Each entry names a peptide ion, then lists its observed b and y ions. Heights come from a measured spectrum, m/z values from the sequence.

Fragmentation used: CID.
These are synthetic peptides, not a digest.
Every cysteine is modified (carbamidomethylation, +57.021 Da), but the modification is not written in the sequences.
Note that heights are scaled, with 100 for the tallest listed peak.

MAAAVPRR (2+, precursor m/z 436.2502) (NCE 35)
175.119 ... 45 (y1)
203.085 ... 18 (b2)
264.174 ... 4 (y4 2+)
274.122 ... 35 (b3)
299.693 ... 11 (y5 2+)
331.220 ... 2 (y2)
335.211 ... 31 (y6 2+)
345.159 ... 29 (b4)
370.730 ... 27 (y7 2+)
428.273 ... 100 (y3)
444.228 ... 3 (b5)
527.341 ... 16 (y4)
598.378 ... 13 (y5)
669.415 ... 19 (y6)
697.381 ... 19 (b7)
740.453 ... 5 (y7)

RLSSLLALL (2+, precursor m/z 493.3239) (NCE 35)
245.186 ... 12 (y2)
316.223 ... 3 (y3)
371.235 ... 19 (b7 2+)
427.777 ... 100 (b8 2+)
429.307 ... 3 (y4)
557.341 ... 2 (b5)
670.425 ... 9 (b6)
741.462 ... 38 (b7)
854.546 ... 18 (b8)

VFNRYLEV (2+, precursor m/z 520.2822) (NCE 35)
247.144 ... 20 (b2)
360.213 ... 3 (y3)
361.187 ... 4 (b3)
397.221 ... 10 (b6 2+)
461.743 ... 100 (b7 2+)
470.748 ... 29 (y7 2+)
679.377 ... 3 (y5)
680.352 ... 8 (b5)
793.420 ... 73 (y6)
922.478 ... 32 (b7)
940.489 ... 3 (y7)

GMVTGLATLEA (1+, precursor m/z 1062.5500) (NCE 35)
504.266 ... 1 (y5)
559.291 ... 3 (b6)
630.328 ... 15 (b7)
674.372 ... 5 (y7)
731.376 ... 17 (b8)
775.420 ... 7 (y8)
844.460 ... 67 (b9)
874.488 ... 7 (y9)
973.502 ... 100 (b10)

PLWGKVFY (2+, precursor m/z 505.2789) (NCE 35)
182.081 ... 8 (y1)
211.144 ... 28 (b2)
329.150 ... 9 (y2)
397.223 ... 14 (b3)
400.211 ... 14 (y6 2+)
414.742 ... 14 (b7 2+)
428.218 ... 4 (y3)
454.245 ... 3 (b4)
456.753 ... 6 (y7 2+)
556.313 ... 2 (y4)
582.340 ... 6 (b5)
613.334 ... 21 (y5)
681.408 ... 9 (b6)
799.414 ... 100 (y6)
828.477 ... 17 (b7)
912.498 ... 7 (y7)

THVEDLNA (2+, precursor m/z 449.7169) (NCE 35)
204.098 ... 12 (y2)
317.182 ... 2 (y3)
348.172 ... 23 (b6 2+)
405.193 ... 100 (b7 2+)
432.209 ... 37 (y4)
467.225 ... 5 (b4)
582.252 ... 12 (b5)
695.336 ... 40 (b6)
809.379 ... 23 (b7)

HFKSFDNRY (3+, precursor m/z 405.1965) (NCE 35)
182.081 ... 11 (y1)
207.118 ... 20 (b3 2+)
226.616 ... 9 (y3 2+)
250.634 ... 7 (b4 2+)
285.135 ... 50 (b2)
324.169 ... 11 (b5 2+)
338.182 ... 5 (y2)
357.664 ... 11 (y5 2+)
381.682 ... 64 (b6 2+)
413.230 ... 20 (b3)
452.225 ... 100 (y3)
465.227 ... 18 (y7 2+)
500.262 ... 7 (b4)
516.754 ... 7 (b8 2+)
538.762 ... 89 (y8 2+)
567.252 ... 77 (y4)
647.330 ... 2 (b5)
714.321 ... 14 (y5)
762.357 ... 2 (b6)
801.353 ... 23 (y6)

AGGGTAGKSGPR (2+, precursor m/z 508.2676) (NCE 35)
175.119 ... 3 (y1)
186.087 ... 3 (b3)
243.109 ... 3 (b4)
272.172 ... 5 (y2)
300.659 ... 1 (b8 2+)
301.174 ... 2 (y6 2+)
329.193 ... 19 (y3)
336.693 ... 8 (y7 2+)
344.156 ... 8 (b5)
372.685 ... 1 (b10 2+)
387.217 ... 24 (y8 2+)
415.194 ... 7 (b6)
416.225 ... 84 (y4)
421.212 ... 2 (b11 2+)
444.238 ... 84 (y10 2+)
472.215 ... 4 (b7)
472.749 ... 98 (y11 2+)
544.320 ... 19 (y5)
600.310 ... 9 (b8)
601.342 ... 100 (y6)
672.379 ... 69 (y7)
687.342 ... 8 (b9)
744.363 ... 4 (b10)
773.426 ... 15 (y8)
830.448 ... 5 (y9)
841.416 ... 2 (b11)
887.469 ... 7 (y10)
944.491 ... 1 (y11)

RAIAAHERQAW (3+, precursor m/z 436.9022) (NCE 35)
171.118 ... 2 (b3 2+)
205.097 ... 22 (y1)
206.637 ... 3 (b4 2+)
228.146 ... 1 (b2)
276.134 ... 7 (y2)
310.685 ... 37 (b6 2+)
341.230 ... 4 (b3)
345.172 ... 34 (y5 2+)
375.206 ... 65 (b7 2+)
404.193 ... 3 (y3)
412.267 ... 17 (b4)
413.701 ... 48 (y6 2+)
449.220 ... 2 (y7 2+)
453.257 ... 14 (b8 2+)
483.304 ... 84 (b5)
484.738 ... 21 (y8 2+)
517.286 ... 47 (b9 2+)
541.281 ... 2 (y9 2+)
552.805 ... 100 (b10 2+)
560.294 ... 24 (y4)
576.799 ... 4 (y10 2+)
620.363 ... 4 (b6)
689.337 ... 44 (y5)
749.405 ... 2 (b7)
826.395 ... 5 (y6)

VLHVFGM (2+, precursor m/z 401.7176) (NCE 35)
150.058 ... 49 (y1)
207.080 ... 57 (y2)
213.160 ... 7 (b2)
225.147 ... 1 (b4 2+)
295.641 ... 2 (y5 2+)
298.681 ... 2 (b5 2+)
327.192 ... 5 (b6 2+)
350.219 ... 25 (b3)
352.183 ... 8 (y6 2+)
354.148 ... 27 (y3)
449.287 ... 35 (b4)
453.217 ... 8 (y4)
590.276 ... 16 (y5)
596.355 ... 93 (b5)
653.377 ... 100 (b6)
703.360 ... 11 (y6)